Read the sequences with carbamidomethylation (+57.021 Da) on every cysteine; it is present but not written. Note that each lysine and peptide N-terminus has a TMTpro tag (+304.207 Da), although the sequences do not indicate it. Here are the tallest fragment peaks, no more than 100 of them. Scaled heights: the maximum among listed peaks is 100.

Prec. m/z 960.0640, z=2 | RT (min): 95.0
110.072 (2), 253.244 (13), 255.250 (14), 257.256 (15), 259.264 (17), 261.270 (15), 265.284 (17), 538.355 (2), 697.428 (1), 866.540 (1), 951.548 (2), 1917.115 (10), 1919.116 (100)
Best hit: GVVHDLQQSISK
Match probability: 0.90
Close rivals: none close
Elemental formula: C72[13C]14H145N19[15N]4O25 | Mass error: +0.1 ppm | Matched intensity: 51% | Cleavages seen: 3 of 11
Labelled peaks:
mz,ion
1919.116,precursor
951.548,precursor-NH3++
538.355,y(2)
110.072,Imm-H
697.428,b(4)
866.540,y(5)

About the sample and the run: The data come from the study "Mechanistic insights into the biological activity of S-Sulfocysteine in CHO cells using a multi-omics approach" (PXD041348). Sample organism: Cricetulus griseus. Experimental condition: run type: fraction series; strain: CHO-K1 GS; material: cells; extract: tryptic peptides, high pH reversed-phase fraction; fraction: fraction 3. Proteins were proteolysed with trypsin. Source instrument: timsTOF Pro.